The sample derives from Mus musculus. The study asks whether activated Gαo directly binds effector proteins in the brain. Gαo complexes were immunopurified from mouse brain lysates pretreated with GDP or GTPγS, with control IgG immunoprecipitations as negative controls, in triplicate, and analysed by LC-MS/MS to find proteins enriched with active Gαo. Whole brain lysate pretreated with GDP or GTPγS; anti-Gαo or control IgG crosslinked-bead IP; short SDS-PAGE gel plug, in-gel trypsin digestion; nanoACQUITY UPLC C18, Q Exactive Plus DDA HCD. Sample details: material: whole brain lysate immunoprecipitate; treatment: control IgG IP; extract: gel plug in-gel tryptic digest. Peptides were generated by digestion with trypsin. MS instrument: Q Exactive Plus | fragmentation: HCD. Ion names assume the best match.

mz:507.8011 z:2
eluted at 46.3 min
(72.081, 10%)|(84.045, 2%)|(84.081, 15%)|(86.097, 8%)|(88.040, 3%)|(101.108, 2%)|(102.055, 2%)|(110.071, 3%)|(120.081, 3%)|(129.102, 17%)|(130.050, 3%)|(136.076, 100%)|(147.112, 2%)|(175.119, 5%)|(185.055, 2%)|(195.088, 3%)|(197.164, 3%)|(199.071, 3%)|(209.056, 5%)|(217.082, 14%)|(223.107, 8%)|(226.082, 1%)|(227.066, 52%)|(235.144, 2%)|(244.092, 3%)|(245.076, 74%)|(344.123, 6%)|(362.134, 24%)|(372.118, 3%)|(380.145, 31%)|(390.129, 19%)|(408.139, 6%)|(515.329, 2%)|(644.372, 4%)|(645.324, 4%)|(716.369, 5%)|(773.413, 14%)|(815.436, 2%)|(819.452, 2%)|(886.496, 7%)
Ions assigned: [(175.119, "y1 +R"), (515.329, "y4 +VIQ"), (644.372, "y5 +E"), (773.413, "y6 +E"), (886.496, "y7 +I"), (101.108, "a1"), (72.081, "Imm-V"), (84.045, "Imm-E-H2O"), (84.081, "Imm-K-NH3"), (86.097, "Imm-L/I"), (102.055, "Imm-E")]
Best match: KIEEVIQR, probability 90%
Elemental formula: C44H79N13O14
Calculated monoisotopic mass: 1013.5869 Da
Protein: Aldehyde dehydrogenase X, mitochondrial (Aldh1b1, Q9CZS1)
Species: Mus musculus
Stretches of unproven order: V5-Q7